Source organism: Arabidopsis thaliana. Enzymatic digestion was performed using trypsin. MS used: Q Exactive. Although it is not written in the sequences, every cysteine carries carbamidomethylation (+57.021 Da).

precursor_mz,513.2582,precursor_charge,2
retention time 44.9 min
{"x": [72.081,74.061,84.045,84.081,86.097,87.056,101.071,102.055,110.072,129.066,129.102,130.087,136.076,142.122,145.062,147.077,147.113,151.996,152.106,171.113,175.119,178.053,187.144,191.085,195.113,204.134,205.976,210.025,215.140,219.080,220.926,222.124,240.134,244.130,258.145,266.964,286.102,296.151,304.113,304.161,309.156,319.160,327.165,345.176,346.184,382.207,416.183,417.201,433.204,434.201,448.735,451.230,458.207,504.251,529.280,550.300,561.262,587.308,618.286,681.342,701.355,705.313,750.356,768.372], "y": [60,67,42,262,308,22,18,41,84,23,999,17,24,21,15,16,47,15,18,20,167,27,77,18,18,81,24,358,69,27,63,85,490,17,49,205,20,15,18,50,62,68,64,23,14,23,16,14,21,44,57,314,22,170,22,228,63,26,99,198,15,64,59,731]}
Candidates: {"EKSMVFER": "99%"}
Mods: none; Precursor error: +0.7 ppm; Share of listed intensity explained: 49%; Cleavages seen: 7 of 7; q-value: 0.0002; Measured neutral mass: 1024.502 Da; Residues whose order the peaks leave open: none
Explained peaks: y1 +R = 175.119 | y2 +E = 304.161 | y3 +F = 451.230 | y4 +V = 550.300 | y5 +M = 681.342 | y6 +S = 768.372 | y7 2+ +K = 448.735 | b2 +EK = 258.145 | b3 +S = 345.176 | y3-NH3 = 434.201 | y6-H2O = 750.356 | b2-H2O = 240.134 | b3-H2O = 327.165 | b4-H2O = 458.207 | b7-H2O 2+ = 417.201 | a1 = 102.055 | prec-H2O 2+ = 504.251 | internal SM-CO = 191.085 | internal SM = 219.080 | immonium V = 72.081 | immonium E-H2O = 84.045 | immonium K-NH3 = 84.081